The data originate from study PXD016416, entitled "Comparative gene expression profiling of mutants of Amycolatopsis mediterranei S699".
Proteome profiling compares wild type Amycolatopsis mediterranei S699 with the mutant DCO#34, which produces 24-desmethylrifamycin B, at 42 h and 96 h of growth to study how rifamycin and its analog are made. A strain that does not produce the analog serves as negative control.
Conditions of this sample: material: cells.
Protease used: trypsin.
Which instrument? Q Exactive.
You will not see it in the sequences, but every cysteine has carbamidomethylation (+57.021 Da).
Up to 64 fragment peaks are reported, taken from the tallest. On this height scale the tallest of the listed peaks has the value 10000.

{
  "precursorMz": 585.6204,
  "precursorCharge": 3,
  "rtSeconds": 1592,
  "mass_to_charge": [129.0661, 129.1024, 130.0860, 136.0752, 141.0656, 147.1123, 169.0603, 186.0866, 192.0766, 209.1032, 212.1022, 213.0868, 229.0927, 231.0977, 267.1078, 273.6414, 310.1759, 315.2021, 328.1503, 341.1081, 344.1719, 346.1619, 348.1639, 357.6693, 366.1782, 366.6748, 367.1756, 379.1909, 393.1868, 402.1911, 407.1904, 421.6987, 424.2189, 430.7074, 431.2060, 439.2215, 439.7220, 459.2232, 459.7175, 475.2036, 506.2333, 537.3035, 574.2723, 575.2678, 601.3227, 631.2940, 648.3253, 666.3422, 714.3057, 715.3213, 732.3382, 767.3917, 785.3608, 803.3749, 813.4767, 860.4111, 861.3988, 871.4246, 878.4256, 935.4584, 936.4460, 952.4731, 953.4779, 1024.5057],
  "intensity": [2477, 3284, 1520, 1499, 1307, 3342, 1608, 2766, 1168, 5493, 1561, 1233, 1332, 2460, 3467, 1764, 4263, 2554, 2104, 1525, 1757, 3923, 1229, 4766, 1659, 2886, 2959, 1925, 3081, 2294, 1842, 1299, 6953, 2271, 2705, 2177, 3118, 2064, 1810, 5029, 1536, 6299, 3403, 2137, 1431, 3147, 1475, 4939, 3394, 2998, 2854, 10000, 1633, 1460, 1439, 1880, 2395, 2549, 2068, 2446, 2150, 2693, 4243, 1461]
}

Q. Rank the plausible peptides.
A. {"AHHEVGTAGQTEINYK": 0.99}

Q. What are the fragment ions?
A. 767.3917 [y6] | 424.2189 [y3] | 537.3035 [y4] | 209.1032 [b2] | 475.2036 [b4] | 666.3422 [y5] | 357.6693 [b7-H2O++] | 310.1759 [y2] | 346.1619 [b3] | 267.1078 [internal-HE] | 574.2723 [b5] | 147.1123 [y1] | 129.1024 [y1-H2O] | 631.2940 [b6] | 393.1868 [b8-H2O++] | 366.6748 [b7++] | 732.3382 [b7] | 186.0866 [internal-GQ] | 952.4731 [y8] | 129.0661 [internal-AG] | 231.0977 [internal-TE] | 402.1911 [b8++] | 430.7074 [b9++] | 439.2215 [y7-H2O++] | 328.1503 [b3-H2O] | 878.4256 [y7-NH3] | 407.1904 [y3-NH3] | 366.1782 [internal-HEV] | 785.3608 [b8-H2O] | 130.0860 [y1-NH3] | 136.0752 [imm. Y] | 803.3749 [b8] | 421.6987 [b9-H2O++] | 213.0868 [internal-TE-H2O] | 348.1639 [internal-HEV-H2O]

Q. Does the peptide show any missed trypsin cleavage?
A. Zero missed sites.